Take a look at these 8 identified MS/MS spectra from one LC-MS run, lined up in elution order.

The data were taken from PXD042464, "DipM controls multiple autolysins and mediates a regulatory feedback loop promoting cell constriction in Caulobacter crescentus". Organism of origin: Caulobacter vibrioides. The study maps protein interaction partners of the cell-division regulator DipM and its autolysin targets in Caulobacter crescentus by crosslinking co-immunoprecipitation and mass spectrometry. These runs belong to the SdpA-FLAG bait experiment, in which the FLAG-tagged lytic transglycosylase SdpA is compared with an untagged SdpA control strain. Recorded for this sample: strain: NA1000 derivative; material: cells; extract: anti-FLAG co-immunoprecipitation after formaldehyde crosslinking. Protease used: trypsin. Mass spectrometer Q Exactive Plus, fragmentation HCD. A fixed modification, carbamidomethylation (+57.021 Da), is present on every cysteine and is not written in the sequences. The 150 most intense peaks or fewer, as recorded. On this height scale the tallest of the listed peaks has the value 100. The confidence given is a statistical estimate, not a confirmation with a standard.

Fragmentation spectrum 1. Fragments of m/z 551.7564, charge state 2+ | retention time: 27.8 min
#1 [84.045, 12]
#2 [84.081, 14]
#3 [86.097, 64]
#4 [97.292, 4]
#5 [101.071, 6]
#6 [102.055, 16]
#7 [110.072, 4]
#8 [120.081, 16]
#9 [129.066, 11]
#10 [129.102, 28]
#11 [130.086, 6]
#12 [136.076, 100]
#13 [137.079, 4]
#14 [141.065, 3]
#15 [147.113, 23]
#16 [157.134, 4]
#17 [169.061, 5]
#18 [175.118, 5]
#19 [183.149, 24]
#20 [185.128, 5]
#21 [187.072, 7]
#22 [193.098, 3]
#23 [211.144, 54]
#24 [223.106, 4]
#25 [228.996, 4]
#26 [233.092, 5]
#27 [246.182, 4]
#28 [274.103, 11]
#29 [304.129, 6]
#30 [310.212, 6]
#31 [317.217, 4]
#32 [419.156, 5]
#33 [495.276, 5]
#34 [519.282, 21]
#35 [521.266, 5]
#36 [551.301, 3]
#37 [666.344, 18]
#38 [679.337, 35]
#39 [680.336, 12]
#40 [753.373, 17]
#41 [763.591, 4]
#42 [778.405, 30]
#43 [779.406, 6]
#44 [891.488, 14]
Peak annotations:
147.11 → y1 +K
246.18 → y2 +V
317.22 → y3 +A
519.28 → y5 +SD
666.34 → y6 +F
753.37 → y7 +S
187.07 → b2 +EG
129.10 → y1-18
130.09 → y1-17
169.06 → b2-18
419.16 → b4-18
102.06 → a1
274.10 → int SDA
84.05 → imm E-18
84.08 → imm K-17
120.08 → imm F
136.08 → imm Y
137.08 → imm Y isotope
Peptide: EGYSFSDAVK (prob. 99%)
Theoretical neutral mass: 1101.4979 Da
Backbone bonds with an ion: 7 of 9
From protein: Cytochrome c (CCNA_01268, A0A0H3C7Q4)
Measured neutral mass: 1101.498 Da
Order not shown by the fragments: E1-G2, S6-D7

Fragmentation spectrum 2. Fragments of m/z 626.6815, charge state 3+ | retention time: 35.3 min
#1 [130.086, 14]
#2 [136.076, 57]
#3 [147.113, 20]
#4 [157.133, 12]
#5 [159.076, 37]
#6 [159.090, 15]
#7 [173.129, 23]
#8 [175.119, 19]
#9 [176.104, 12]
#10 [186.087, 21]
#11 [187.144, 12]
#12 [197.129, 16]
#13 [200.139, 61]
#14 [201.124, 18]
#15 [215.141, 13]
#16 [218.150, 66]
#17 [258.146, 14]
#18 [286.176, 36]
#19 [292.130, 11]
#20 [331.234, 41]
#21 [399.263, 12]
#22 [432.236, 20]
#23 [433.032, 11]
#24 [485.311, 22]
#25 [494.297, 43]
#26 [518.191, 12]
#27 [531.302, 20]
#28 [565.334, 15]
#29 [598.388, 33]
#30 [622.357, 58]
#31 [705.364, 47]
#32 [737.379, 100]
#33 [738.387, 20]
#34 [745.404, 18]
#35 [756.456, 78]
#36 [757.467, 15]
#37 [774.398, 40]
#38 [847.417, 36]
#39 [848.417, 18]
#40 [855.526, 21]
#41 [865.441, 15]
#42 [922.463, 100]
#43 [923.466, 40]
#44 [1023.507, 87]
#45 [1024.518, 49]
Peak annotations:
147.11 → y1 +K
218.15 → y2 +A
331.23 → y3 +L
494.30 → y4 +Y
565.33 → y5 +A
622.36 → y6 +G
737.38 → y7 +D
865.44 → y8 +Q
922.46 → y9 +G
1023.51 → y10 +T
200.14 → b2 +AK
485.31 → b5 +TAL
598.39 → b6 +I
756.46 → b8 +TG
855.53 → b9 +V
774.40 → b16^2
130.09 → y1-17
201.12 → y2-17
745.40 → y15-17^2
159.08 → int TG
186.09 → int GQ
187.14 → int IT-28
197.13 → int IT-18
215.14 → int IT
258.15 → int TGV
286.18 → int TAL
292.13 → int GAY
399.26 → int TALI
136.08 → imm Y
738.39 → y7 isotope
923.47 → y9 isotope
1024.52 → y10 isotope
Peptide: AKTALITGVTGQDGAYLAK (prob. 99%)
Theoretical neutral mass: 1877.0258 Da
Backbone bonds with an ion: 14 of 18
From protein: GDP-mannose 4,6-dehydratase (gmd, H7C7I0)
Measured neutral mass: 1877.023 Da
Order not shown by the fragments: A1-K2, T3-L5, T7-G8

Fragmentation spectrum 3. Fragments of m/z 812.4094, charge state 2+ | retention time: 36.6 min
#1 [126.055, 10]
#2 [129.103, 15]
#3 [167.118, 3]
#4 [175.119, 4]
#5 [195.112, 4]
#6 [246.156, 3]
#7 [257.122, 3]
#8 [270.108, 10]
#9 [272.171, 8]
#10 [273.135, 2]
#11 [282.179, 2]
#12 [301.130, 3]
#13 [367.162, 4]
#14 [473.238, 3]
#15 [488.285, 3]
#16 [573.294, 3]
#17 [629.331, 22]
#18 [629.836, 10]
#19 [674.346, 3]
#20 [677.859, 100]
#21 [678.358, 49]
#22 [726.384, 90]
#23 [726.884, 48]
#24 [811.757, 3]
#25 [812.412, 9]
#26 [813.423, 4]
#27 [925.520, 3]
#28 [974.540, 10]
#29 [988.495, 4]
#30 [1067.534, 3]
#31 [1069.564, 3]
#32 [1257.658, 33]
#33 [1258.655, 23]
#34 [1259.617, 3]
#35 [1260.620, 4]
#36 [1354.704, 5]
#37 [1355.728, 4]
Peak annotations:
175.12 → y1 +R
272.17 → y2 +P
974.54 → y10
1257.66 → y13 +PGE
629.33 → y13^2
1354.70 → y14 +P
677.86 → y14^2
726.38 → y15^2 +P
270.11 → b3 +GDP
367.16 → b4 +P
812.41 → precursor^2
167.12 → int PP-28
195.11 → int PP
629.84 → y13^2 isotope
678.36 → y14^2 isotope
726.88 → y15^2 isotope
1258.66 → y13 isotope
Peptide: GDPPPGEGGIGGVYVPR (prob. 90%)
Theoretical neutral mass: 1622.8053 Da
Backbone bonds with an ion: 6 of 16
From protein: Methylenetetrahydrofolate reductase (CCNA_02224, A0A0H3C9A8)
Measured neutral mass: 1622.804 Da
Order not shown by the fragments: G1-D2, P5-E7, G8-V15

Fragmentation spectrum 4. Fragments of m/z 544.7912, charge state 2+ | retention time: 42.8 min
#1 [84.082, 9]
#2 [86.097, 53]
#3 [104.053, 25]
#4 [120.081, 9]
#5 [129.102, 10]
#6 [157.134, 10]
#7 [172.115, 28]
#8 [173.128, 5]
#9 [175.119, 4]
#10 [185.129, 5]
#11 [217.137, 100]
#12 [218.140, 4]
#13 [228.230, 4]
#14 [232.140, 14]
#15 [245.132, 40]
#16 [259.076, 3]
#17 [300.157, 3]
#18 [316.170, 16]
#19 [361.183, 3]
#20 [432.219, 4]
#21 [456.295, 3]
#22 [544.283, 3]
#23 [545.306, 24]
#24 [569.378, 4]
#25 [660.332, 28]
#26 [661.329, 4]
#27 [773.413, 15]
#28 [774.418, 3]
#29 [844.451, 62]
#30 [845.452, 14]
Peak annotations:
175.12 → y1 +R
232.14 → y2 +G
361.18 → y3 +E
432.22 → y4 +A
660.33 → y6 +DL
773.41 → y7 +I
844.45 → y8 +A
245.13 → b2 +MI
316.17 → b3 +A
217.14 → a2
157.13 → int IA-28
185.13 → int IA
300.16 → int AID
86.10 → imm L/I
104.05 → imm M
218.14 → a2 isotope
774.42 → y7 isotope
845.45 → y8 isotope
Peptide: MIAIDLAEGR (prob. 99%)
Theoretical neutral mass: 1087.5696 Da
Backbone bonds with an ion: 7 of 9
From protein: Glutamate synthase [NADPH] large chain (gltB, A0A0H3CDU5)
Measured neutral mass: 1087.568 Da
Order not shown by the fragments: M1-I2, D5-L6

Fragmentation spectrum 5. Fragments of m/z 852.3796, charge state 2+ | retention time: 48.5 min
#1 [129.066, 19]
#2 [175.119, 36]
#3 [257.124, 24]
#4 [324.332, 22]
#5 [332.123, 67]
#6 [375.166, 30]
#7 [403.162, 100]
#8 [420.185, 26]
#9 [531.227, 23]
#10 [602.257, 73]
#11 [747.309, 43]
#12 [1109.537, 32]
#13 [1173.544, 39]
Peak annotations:
175.12 → y1 +R
747.31 → y5
1173.54 → y9
332.12 → b3 +[-17.0265]-QYG
403.16 → b4 +A
531.23 → b5 +Q
602.26 → b6 +A
1109.54 → y9-64
375.17 → a4
129.07 → int GA
257.12 → int QQ
420.19 → int YGAQ
Peptide: [-17.0265]-QYGAQAQQVFDM[+15.9949]YR (prob. 90%)
Theoretical neutral mass: 1702.7410 Da
Backbone bonds with an ion: 6 of 13
From protein: Trigger factor (tig, B8GX17)
Measured neutral mass: 1702.745 Da
Order not shown by the fragments: Q1-G3, Q7-V9, F10-Y13

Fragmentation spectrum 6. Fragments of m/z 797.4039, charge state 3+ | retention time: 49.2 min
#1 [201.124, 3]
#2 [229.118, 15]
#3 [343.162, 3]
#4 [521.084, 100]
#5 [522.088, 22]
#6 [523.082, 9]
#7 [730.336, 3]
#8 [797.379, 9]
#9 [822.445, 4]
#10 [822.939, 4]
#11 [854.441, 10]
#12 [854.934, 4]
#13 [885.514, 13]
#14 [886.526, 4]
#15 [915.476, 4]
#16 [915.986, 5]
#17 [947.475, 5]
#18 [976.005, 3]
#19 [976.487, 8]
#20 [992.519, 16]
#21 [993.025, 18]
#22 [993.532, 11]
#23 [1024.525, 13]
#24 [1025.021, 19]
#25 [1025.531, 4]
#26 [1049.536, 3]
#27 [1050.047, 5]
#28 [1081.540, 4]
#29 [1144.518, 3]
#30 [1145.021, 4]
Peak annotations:
854.44 → y15^2
947.48 → y16^2 +W
976.01 → y17^2 +G
1024.53 → y18^2 +P
1081.54 → y19^2 +N
229.12 → b2 +LD
343.16 → b3 +N
822.45 → y15-64^2
992.52 → y18-64^2
201.12 → a2
993.03 → y18-64^2 isotope
993.53 → y18-64^2 2nd isotope
1025.02 → y18^2 isotope
1025.53 → y18^2 2nd isotope
Peptide: LDNPGWYVRPTLIADTQAGM[+15.9949]R (prob. 90%)
Theoretical neutral mass: 2389.1849 Da
Backbone bonds with an ion: 5 of 20
From protein: Alpha-ketoglutaric semialdehyde dehydrogenase xylA (xylA, A0A0H3C801)
Measured neutral mass: 2389.190 Da
Order not shown by the fragments: L1-D2, Y7-R21

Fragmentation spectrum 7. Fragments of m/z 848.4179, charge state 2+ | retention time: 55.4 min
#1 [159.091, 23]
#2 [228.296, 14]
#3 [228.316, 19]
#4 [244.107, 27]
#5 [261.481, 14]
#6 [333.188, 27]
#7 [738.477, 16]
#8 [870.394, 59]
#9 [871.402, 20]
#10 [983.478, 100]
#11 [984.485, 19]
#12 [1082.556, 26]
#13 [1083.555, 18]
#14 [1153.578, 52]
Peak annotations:
333.19 → y3 +TGR
870.39 → y8
983.48 → y9 +I
1082.56 → y10 +V
1153.58 → y11 +A
244.11 → b2 +WG
159.09 → imm W
871.40 → y8 isotope
984.49 → y9 isotope
1083.56 → y10 isotope
Peptide: WGLDAAVIGYTTDTGR (prob. 90%)
Theoretical neutral mass: 1694.8264 Da
Backbone bonds with an ion: 6 of 15
From protein: Phosphoribosylformylglycinamidine synthase subunit PurL (purL, Q9A5F0)
Measured neutral mass: 1694.821 Da
Order not shown by the fragments: W1-G2, L3-A5, G9-D13, T14-R16

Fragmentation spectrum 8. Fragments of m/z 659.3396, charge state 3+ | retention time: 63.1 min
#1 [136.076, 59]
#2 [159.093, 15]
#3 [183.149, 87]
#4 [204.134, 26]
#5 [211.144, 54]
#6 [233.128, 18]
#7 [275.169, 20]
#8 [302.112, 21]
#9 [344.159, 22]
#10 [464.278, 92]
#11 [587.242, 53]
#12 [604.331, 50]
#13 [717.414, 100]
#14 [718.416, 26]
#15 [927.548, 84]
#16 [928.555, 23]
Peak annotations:
204.13 → y2 +GK
275.17 → y3 +A
604.33 → y6 +TEV
717.41 → y7 +I
927.55 → y9 +PI
464.28 → y9^2
587.24 → b5
183.15 → int PI-28
211.14 → int PI
302.11 → int DW
136.08 → imm Y
159.09 → imm W
718.42 → y7 isotope
928.56 → y9 isotope
Peptide: LGDWDPYTTPIITEVAGK (prob. 90%)
Theoretical neutral mass: 1974.9939 Da
Backbone bonds with an ion: 6 of 17
From protein: DNA-directed RNA polymerase subunit beta' (rpoC, Q9AAU1)
Measured neutral mass: 1974.997 Da
Order not shown by the fragments: L1-D5, P6-T9, P10-I11, T13-V15, G17-K18